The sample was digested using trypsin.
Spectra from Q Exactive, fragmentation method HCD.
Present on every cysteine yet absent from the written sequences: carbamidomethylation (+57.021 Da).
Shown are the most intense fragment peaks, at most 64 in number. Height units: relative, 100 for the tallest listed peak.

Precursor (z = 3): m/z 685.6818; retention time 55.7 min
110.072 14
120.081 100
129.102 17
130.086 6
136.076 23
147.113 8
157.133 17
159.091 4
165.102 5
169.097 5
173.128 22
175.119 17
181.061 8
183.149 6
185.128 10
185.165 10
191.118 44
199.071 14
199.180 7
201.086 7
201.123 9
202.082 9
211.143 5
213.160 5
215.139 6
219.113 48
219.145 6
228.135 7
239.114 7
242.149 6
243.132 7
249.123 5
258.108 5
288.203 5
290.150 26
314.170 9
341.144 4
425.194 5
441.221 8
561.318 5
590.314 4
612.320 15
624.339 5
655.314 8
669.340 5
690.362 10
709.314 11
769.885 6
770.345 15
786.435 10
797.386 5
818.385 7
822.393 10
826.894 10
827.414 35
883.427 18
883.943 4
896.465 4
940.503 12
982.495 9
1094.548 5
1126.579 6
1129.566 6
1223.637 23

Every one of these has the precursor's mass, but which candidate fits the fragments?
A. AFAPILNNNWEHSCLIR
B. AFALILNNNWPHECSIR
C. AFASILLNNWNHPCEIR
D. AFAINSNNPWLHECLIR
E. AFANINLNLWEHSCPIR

Candidate D. Match counts for b and y ions: 6 for A, 7 for B, 5 for C, 14 for D and 6 for E.

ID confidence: 99%
Ions assigned: immonium F = 120.081, b2 = 219.113, a2 = 191.118, y6 = 827.414, b3 = 290.150, y9 = 1223.637, y1 = 175.119, internal-AI-CO = 157.133, y9^2 = 612.320, immonium H = 110.072, y7 = 940.503, internal-AI = 185.128, y13^2 = 826.894, y5 = 690.362, internal-NS = 202.082, internal-IN = 228.135, y13-NH3^2 = 818.385, y12^2 = 769.885, y8 = 1126.579, y4 = 561.318, y2 = 288.203, y10^2 = 669.340, immonium W = 159.091